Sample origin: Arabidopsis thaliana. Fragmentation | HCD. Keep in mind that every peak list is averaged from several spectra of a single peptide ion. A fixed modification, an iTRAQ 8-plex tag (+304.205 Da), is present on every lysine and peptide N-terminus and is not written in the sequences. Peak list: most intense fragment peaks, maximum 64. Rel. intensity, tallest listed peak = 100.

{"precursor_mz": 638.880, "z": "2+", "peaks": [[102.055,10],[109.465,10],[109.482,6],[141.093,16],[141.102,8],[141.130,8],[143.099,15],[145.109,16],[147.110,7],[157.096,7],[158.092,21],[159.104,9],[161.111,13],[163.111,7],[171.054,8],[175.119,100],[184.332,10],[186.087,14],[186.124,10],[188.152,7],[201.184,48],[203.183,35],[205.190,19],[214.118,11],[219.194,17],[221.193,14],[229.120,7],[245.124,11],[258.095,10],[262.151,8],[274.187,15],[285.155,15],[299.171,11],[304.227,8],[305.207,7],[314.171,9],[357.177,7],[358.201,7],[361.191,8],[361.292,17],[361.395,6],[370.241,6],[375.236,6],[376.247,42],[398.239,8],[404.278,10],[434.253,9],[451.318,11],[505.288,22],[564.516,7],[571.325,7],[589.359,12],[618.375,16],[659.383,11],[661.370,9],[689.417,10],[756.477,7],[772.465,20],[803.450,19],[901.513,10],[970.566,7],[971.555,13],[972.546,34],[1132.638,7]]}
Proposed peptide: AEIANVLSR (prob. 0.99)
Formula: C48[13C]7H97N16[15N]O17
Bonds covered: 8 of 8
Source protein: Chaperone protein ClpC2, chloroplastic (CLPC2, Q9SXJ7)
Position in protein: 566-574
Order not fixed by the main ion series: none
Peak assignments: 102.055 -> immonium E; 158.092 -> y1-NH3; 175.119 -> y1; 245.124 -> y2-NH3; 262.151 -> y2; 285.155 -> internal-ANV; 299.171 -> internal-IAN; 305.207 -> cleaved tag; 314.171 -> internal-EIA; 358.201 -> y3-NH3; 375.236 -> y3; 376.247 -> b1; 398.239 -> internal-IANV; 505.288 -> b2; 571.325 -> y5-NH3; 618.375 -> b3; 659.383 -> y6; 689.417 -> b4; 772.465 -> y7; 803.450 -> b5; 901.513 -> y8